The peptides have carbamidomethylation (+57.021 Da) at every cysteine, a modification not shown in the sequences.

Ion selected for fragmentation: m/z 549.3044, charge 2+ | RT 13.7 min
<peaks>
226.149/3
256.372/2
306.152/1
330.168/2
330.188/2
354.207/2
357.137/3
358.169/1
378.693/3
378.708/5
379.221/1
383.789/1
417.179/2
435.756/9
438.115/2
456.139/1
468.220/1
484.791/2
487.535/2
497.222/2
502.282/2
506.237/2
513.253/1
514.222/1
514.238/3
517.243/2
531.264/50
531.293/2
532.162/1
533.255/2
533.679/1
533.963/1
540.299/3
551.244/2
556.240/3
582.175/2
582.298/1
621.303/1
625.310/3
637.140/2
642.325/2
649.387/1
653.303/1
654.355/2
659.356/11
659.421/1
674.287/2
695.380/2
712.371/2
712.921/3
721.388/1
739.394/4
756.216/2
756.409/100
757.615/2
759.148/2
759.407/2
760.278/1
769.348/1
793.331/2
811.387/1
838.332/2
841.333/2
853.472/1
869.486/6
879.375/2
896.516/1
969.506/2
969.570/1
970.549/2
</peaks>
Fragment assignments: 306.152 = y2, 531.264 = y4, 659.356 = y5, 330.188 = y5(2+), 756.409 = y6, 378.708 = y6(2+), 869.486 = y7, 513.253 = y4-H2O, 514.238 = y4-NH3, 642.325 = y5-NH3, 540.299 = parent-H2O(2+), 354.207 = int. KPQ, 582.298 = int. PKPQM
Ranking:
1. EVLPKPQMR, probability 0.99
Chemical formula: C48H84N14O13S | Intensity explained: 63% | Backbone bonds with an ion: 5 of 8 | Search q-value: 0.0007 | Neutral mass: 1096.594 Da | Order not fixed by the main ion series: E1-V2, P6-Q7, M8-R9

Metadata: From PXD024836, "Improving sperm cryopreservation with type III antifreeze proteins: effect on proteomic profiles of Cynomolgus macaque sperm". Recorded for this sample: organism: Macaca fascicularis; material: sperm. Digestion protease: trypsin. The mass spectrometer used for acquisition was timsTOF Pro.